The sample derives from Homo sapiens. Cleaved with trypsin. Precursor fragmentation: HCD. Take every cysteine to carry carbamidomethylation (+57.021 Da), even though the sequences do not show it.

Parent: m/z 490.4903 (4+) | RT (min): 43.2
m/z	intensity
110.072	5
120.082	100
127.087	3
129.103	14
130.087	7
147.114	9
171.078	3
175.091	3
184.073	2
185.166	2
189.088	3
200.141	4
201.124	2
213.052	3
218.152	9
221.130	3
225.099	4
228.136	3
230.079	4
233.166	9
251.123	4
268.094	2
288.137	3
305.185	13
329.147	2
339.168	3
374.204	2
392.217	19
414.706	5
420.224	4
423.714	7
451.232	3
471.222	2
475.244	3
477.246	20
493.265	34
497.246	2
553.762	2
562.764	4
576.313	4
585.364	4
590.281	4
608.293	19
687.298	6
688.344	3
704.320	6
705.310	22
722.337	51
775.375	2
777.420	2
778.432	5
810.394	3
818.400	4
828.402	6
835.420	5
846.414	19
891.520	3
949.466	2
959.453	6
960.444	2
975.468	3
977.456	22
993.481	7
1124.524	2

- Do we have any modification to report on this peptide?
  No modifications to list.

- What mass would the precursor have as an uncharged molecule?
  1957.932 Da, found by subtracting 1.00728 from the m/z and multiplying the difference by 4.

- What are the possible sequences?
  KSHSTFSAMFINDTSSAK
Match probability: 99%
Not ruled out: none close

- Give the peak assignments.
  110.072 (H immonium) | 120.082 (F immonium) | 129.103 (y1-H2O) | 130.087 (y1-NH3) | 147.114 (y1) | 171.078 (int(ST-H2O)) | 189.088 (int(ST)) | 200.141 (y2-H2O) | 201.124 (y2-NH3) | 218.152 (y2) | 225.099 (int(SH)) | 228.136 (int(IN)) | 230.079 (int(ND)) | 305.185 (y3) | 374.204 (y4-H2O) | 392.217 (y4) | 414.706 (b8-H2O++) | 423.714 (b8++) | 493.265 (y5) | 553.762 (b10-H2O++) | 562.764 (b10++) | 590.281 (y6-H2O) | 608.293 (y6) | 688.344 (b6) | 704.320 (y7-H2O) | 705.310 (y7-NH3) | 722.337 (y7) | 775.375 (b7) | 818.400 (y8-NH3) | 828.402 (b8-H2O) | 835.420 (y8) | 846.414 (b8) | 949.466 (a9) | 959.453 (b9-H2O) | 977.456 (b9) | 1124.524 (b10)

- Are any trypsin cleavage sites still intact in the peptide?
  Count: 1. Location: after K1.

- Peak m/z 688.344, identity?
  It is b6 at m/z 688.344: the first 6 residues (KSHSTF), charge 1+.

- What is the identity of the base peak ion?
  The m/z 120.082 peak is F immonium, meaning the immonium ion of phenylalanine.

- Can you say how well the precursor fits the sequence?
  The calculated m/z comes out at 490.4874, for an error of +6.0 ppm.